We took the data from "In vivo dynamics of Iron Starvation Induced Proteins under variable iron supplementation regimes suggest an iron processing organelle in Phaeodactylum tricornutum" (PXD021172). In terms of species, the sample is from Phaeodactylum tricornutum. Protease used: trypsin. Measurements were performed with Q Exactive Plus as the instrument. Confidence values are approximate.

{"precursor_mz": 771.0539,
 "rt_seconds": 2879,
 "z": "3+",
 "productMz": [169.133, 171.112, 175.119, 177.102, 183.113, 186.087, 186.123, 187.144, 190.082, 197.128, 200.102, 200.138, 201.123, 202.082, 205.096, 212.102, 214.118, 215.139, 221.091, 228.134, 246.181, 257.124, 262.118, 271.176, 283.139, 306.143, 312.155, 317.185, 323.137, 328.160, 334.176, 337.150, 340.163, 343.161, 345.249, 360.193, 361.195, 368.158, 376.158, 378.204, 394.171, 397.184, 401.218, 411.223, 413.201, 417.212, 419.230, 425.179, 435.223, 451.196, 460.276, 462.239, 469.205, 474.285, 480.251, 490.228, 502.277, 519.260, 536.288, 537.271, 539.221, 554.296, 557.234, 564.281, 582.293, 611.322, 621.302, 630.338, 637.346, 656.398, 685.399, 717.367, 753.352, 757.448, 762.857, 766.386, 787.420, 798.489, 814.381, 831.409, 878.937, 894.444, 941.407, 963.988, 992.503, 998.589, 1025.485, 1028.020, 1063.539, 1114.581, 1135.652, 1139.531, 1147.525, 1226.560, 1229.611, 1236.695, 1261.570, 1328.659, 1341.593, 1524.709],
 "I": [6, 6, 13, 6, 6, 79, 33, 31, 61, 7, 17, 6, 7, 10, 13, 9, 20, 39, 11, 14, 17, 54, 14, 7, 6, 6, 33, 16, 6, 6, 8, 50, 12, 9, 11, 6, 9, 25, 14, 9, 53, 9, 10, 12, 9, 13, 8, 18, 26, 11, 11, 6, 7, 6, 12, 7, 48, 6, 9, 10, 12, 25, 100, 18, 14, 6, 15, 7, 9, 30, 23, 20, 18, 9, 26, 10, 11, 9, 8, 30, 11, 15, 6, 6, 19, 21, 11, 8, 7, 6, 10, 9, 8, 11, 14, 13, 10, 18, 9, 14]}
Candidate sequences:
#1 [Carbamidomethyl]-GAAAGGIC[Carbamidomethyl]C[Carbamidomethyl]SITHGALTPVDVVK (70%)
#2 anything else (30%)
Precursor neutral mass: 2310.140 Da
Ion assignments: 186.087 b2, 200.102 internal AAG, 214.118 internal AAA, 228.134 internal GGI, 246.181 y2, 257.124 b3, 312.155 internal PVD, 328.160 b4, 345.249 y3, 411.223 internal PVDV, 413.201 internal TPVD, 460.276 y4, 656.398 y6, 757.448 y7, 878.937 y16++, 963.988 y18++, 992.503 y19++, 998.589 y10, 1028.020 y20++, 1063.539 y21++, 1135.652 y11, 1236.695 y12